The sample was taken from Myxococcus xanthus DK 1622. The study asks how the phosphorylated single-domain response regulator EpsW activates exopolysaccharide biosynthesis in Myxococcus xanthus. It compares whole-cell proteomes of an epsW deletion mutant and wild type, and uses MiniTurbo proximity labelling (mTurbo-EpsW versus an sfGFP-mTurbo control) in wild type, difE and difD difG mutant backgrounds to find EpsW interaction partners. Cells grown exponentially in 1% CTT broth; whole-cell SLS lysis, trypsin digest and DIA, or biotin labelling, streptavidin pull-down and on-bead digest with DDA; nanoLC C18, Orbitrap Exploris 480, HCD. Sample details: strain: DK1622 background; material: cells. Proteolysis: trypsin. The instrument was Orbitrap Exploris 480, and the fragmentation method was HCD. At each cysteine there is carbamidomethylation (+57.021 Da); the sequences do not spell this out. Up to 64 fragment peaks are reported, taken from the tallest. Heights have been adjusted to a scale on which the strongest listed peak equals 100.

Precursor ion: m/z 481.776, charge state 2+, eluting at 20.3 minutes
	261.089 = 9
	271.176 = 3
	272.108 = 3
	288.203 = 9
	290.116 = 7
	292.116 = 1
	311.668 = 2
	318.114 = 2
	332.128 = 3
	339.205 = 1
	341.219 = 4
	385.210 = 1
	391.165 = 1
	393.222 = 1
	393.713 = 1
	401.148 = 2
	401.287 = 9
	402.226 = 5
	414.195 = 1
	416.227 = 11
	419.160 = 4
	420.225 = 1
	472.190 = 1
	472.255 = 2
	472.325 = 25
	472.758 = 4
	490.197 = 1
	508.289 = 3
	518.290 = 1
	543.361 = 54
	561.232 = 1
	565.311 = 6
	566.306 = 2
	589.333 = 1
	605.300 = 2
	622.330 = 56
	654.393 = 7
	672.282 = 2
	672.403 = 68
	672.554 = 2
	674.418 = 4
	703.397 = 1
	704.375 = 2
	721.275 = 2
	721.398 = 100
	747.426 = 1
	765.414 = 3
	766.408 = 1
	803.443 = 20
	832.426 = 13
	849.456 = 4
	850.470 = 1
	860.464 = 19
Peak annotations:
288.203  y2 +LR
508.289  y4 +GY
565.311  y5 +G
622.330  y6 +G
311.668  y6++
721.398  y7 +V
849.456  y8 +Q
341.219  b3 +LQV
271.176  y2-NH3
605.300  y6-NH3
704.375  y7-NH3
832.426  y8-NH3
Peptide: LQVGGGYLR [confident]
Formula: C43H71N13O12
Intensity explained: 41%
Observed mass: 961.537 Da
Likely interfering peptide: TGMEAAIIR, 2+, precursor 481.26. Ions: b3 290.116, y3 401.287, b4 419.160, y4 472.325, b5 490.197, y5 543.361, b6 561.232, y6 672.403, y7 803.443, y8 860.464